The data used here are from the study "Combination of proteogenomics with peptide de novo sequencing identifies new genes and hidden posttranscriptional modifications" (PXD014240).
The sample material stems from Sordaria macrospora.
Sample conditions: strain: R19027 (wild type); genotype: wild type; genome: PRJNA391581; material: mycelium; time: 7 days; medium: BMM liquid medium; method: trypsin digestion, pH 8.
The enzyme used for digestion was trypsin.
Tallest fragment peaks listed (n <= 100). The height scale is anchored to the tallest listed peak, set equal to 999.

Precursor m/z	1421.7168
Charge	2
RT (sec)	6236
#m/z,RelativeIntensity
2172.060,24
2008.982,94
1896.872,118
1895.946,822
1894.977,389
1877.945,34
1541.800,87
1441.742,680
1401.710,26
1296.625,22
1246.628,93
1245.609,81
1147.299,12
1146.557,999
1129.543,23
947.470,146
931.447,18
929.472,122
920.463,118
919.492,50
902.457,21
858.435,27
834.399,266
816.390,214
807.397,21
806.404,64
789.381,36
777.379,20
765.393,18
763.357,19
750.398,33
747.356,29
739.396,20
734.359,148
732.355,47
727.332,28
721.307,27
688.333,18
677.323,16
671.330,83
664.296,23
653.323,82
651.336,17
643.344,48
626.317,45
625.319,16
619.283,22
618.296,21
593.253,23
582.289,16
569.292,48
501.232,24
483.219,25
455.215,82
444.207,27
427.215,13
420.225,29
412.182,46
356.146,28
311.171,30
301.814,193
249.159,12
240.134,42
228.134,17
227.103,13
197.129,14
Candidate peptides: {"GLASDGGLYIPEEVPVVPESVWQSWK": 0.90}
Matched intensity: 70%
Cleavages seen: 11 of 25
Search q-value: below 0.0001
Species: Sordaria macrospora
Neutral mass: 2841.419 Da
Stretches of unproven order: G1-D5, G7-L8, P11-V14, P15-V16, P18-E19, S20-V21, W22-Q23, S24-K26
Annotated peaks: {"197.129": "VP internal", "227.103": "PE internal", "228.134": "GGL internal", "311.171": "b4-H2O", "356.146": "PEE internal", "420.225": "y3", "444.207": "b5", "455.215": "PEEV internal", "483.219": "b6-H2O", "501.232": "b6", "651.336": "PEEVPV internal", "653.323": "b8-H2O", "671.330": "b8", "734.359": "y5", "806.404": "a9", "816.390": "b9-H2O", "834.399": "b9", "902.457": "y7-H2O", "920.463": "y7", "929.472": "b10-H2O", "947.470": "b10", "1129.543": "y9-NH3", "1146.557": "y9", "1245.609": "y10", "1401.710": "b14", "1441.742": "y12", "1877.945": "y16-H2O", "1895.946": "y16", "2172.060": "y18"}